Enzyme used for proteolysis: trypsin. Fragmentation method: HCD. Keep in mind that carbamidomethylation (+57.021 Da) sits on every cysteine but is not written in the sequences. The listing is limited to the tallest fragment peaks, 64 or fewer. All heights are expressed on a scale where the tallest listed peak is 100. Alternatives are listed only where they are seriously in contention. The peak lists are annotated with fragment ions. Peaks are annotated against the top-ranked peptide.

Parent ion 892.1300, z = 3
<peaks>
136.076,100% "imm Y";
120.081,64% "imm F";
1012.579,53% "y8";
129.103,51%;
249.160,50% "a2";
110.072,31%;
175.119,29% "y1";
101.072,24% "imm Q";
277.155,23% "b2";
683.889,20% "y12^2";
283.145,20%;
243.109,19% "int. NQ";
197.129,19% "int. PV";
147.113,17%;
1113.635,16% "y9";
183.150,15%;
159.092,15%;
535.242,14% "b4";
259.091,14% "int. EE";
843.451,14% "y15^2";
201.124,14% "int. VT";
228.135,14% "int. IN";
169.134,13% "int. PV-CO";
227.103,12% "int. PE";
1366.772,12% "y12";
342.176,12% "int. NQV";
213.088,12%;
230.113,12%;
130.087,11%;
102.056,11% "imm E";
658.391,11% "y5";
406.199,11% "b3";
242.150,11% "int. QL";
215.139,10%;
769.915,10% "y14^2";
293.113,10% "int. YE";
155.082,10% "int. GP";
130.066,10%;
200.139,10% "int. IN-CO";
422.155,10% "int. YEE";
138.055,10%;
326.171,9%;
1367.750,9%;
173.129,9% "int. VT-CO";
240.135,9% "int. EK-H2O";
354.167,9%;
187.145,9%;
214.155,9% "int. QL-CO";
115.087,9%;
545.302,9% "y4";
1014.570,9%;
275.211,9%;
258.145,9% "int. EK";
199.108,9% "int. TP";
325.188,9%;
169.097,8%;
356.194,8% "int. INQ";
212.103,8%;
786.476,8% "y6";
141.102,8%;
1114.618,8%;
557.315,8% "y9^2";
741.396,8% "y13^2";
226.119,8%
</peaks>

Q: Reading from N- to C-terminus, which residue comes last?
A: Arginine, i.e. R.

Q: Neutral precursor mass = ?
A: The expression (m/z − 1.00728) × 3 evaluates to 2673.368 Da.

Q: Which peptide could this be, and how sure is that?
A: LYEEINQVFGN(deam)GPVTPEKIEQLR, very strong, 99%

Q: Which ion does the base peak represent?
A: It is imm Y at m/z 136.076: the immonium ion of tyrosine.

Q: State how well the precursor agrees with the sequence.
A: Using the theoretical m/z of 892.1289, one obtains an error of +1.2 ppm.